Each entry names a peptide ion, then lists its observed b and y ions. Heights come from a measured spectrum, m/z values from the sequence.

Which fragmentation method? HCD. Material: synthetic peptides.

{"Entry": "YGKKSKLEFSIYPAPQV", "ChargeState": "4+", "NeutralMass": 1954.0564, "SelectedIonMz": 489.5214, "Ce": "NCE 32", "mz_array": [118.086, 246.145, 343.198, 414.235, 467.771, 477.282, 511.287, 541.306, 584.822, 641.364, 674.351, 722.895, 806.940, 934.536, 1081.604], "intensity_array": [39, 8, 100, 7, 6, 5, 36, 9, 56, 90, 9, 41, 12, 7, 6], "assignment": ["y1", "y2", "y3", "y4", "b8++", "b4", "y5", "b9++", "b10++", "b11++", "y6", "b12++", "b14++", "b8", "b9"]}

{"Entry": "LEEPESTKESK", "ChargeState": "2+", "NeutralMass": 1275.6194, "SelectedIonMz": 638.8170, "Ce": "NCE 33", "mz_array": [147.113, 234.145, 243.134, 340.185, 363.187, 372.177, 404.706, 453.232, 469.229, 491.282, 517.754, 582.275, 592.330, 598.272, 679.362, 808.405, 905.457, 1034.500, 1043.489, 1130.521, 1163.543], "intensity_array": [4, 16, 87, 1, 4, 17, 1, 41, 1, 5, 6, 5, 6, 1, 16, 10, 100, 25, 3, 1, 7], "assignment": ["y1", "y2", "b2", "y6++", "y3", "b3", "y7++", "y8++", "b4", "y4", "y9++", "y10++", "y5", "b5", "y6", "y7", "y8", "y9", "b9", "b10", "y10"]}

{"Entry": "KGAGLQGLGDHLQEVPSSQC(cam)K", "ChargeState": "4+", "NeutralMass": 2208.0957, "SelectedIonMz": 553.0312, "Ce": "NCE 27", "mz_array": [147.113, 186.124, 278.166, 306.677, 307.143, 314.182, 353.663, 363.219, 425.898, 427.266, 435.202, 468.913, 517.773, 522.234, 555.325, 574.315, 609.266, 612.346, 638.344, 694.341, 702.865, 706.319, 742.844, 752.399, 827.896], "intensity_array": [1, 1, 4, 3, 2, 1, 50, 2, 2, 4, 1, 2, 2, 4, 2, 5, 10, 6, 21, 5, 100, 63, 4, 25, 6], "assignment": ["y1", "b2", "b6++", "b7++", "y2", "b4", "y6++", "b8++", "b13+++", "b5", "y3", "b14+++", "b11++", "y4", "b6", "b12++", "y5", "b7", "b13++", "y20+++", "b14++", "y6", "y13++", "b15++", "y15++"]}

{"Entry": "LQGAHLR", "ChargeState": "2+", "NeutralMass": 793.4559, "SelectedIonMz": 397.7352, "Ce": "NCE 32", "mz_array": [175.119, 242.150, 425.262, 496.299, 553.320, 681.379], "intensity_array": [55, 25, 9, 12, 100, 28], "assignment": ["y1", "b2", "y3", "y4", "y5", "y6"]}